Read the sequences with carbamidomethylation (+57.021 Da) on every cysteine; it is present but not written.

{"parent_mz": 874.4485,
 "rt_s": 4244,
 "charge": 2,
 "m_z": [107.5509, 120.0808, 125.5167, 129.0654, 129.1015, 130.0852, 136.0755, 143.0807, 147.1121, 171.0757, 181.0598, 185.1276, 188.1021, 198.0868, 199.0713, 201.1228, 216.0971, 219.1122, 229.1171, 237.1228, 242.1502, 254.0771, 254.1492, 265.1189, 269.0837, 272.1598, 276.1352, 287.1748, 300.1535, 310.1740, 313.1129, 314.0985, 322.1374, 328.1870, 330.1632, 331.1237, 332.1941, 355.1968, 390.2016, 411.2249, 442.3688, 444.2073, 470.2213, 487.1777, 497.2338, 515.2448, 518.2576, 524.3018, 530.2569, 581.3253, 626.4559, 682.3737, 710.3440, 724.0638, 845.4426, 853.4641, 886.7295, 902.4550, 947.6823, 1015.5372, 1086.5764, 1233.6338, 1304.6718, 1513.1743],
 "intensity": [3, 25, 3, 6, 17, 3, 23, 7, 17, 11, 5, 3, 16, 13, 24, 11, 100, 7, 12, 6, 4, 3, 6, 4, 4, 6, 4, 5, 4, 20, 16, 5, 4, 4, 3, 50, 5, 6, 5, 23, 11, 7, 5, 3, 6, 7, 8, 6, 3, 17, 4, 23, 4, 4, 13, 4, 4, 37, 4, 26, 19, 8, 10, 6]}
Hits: {"NTDLAFALGYTGLTYK": 0.99}
Modified residues: none; Chemical formula: C81H122N18O25; Matched intensity: 83%; Backbone bonds with an ion: 14 of 15; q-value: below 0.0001; Protein match: Uncharacterized protein (HMPREF9195_02279, A0AA87TE37); Neutral mass: 1746.882 Da; Residues whose order the peaks leave open: N1-T2
Marked peaks: {"120.0808": "immonium F", "129.1015": "y1-18", "130.0852": "y1-17", "136.0755": "immonium Y", "147.1121": "y1", "185.1276": "int(LA)", "188.1021": "a2", "198.0868": "b2-18", "199.0713": "b2-17", "201.1228": "int(DL-28)", "216.0971": "b2", "219.1122": "int(AF)", "229.1171": "int(DL)", "237.1228": "int(YT-28)", "242.1502": "int(ALG)", "254.1492": "int(TGL-18)", "265.1189": "int(YT)", "272.1598": "int(TGL)", "300.1535": "int(DLA)", "310.1740": "y2", "313.1129": "b3-18", "314.0985": "b3-17", "322.1374": "int(GYT)", "330.1632": "int(TDL)", "331.1237": "b3", "332.1941": "int(LAF)", "411.2249": "y3", "444.2073": "b4", "497.2338": "b5-18", "515.2448": "b5", "524.3018": "y4", "581.3253": "y5", "682.3737": "y6", "845.4426": "y7", "902.4550": "y8", "1015.5372": "y9", "1086.5764": "y10", "1233.6338": "y11", "1304.6718": "y12"}

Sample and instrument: The sample: material: cell pellet. Enzymatic digestion was performed using trypsin. Mass spectrometer: Q Exactive.